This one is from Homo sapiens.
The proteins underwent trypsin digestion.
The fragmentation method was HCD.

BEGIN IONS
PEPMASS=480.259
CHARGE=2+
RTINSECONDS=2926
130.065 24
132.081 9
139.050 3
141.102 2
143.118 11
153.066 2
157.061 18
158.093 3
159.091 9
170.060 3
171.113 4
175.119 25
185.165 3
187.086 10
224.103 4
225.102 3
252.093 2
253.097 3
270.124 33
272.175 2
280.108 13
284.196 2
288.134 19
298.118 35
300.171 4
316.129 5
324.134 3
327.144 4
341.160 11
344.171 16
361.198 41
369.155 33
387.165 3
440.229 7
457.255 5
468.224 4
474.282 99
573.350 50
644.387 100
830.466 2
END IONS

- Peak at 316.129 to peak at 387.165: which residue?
  Gap 71.036: alanine (A), residue mass 71.037.

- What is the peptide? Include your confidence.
  EWAVIWR
Confidence: 99%
Alternative assignments: n/a

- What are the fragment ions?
  143.12 (int(AV-CO)), 158.09 (y(1)-NH3), 159.09 (imm(W)), 171.11 (int(AV)), 175.12 (y(1)), 272.18 (int(IW-CO)), 284.20 (int(AVI)), 288.13 (a(2)), 298.12 (b(2)-H2O), 300.17 (int(IW)), 316.13 (b(2)), 344.17 (y(2)-NH3), 361.20 (y(2)), 369.16 (b(3)-H2O), 387.17 (b(3)), 457.26 (y(3)-NH3), 468.22 (b(4)-H2O), 474.28 (y(3)), 573.35 (y(4)), 644.39 (y(5)), 830.47 (y(6))

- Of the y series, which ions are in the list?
  y1, y2, y3, y4, y5 and y6.

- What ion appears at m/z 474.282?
  The m/z 474.282 peak is y(3), meaning the last 3 residues (IWR), charge 1+.